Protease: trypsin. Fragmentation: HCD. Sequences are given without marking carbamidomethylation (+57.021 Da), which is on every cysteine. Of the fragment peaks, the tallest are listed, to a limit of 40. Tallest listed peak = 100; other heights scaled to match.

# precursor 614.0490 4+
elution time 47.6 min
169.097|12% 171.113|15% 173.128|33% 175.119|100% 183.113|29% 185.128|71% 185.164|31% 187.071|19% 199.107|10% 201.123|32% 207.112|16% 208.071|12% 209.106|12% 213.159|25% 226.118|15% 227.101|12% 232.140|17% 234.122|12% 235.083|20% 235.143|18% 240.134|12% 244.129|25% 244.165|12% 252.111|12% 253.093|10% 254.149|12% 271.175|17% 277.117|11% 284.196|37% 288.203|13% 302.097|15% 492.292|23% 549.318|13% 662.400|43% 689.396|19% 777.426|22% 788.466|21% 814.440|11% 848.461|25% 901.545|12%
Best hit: KDIASFEDGEVYNHADAVGFIR, strong
Modifications: none
Chemical formula: C109H161N29O36
Calculated monoisotopic mass: 2452.1659 Da
Share of listed intensity explained: 35%
Bonds covered: 7 of 21
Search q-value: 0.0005
Residues the ladder does not order: K1-D2, I3-H14, A17-V18, G19-F20
Annotated peaks: 175.12 y1, 226.12 b2-18, 227.10 b2-17, 244.13 b2, 271.18 y2-17, 288.20 y2, 302.10 EDG internal, 492.29 y4, 662.40 y6, 777.43 y7, 848.46 y8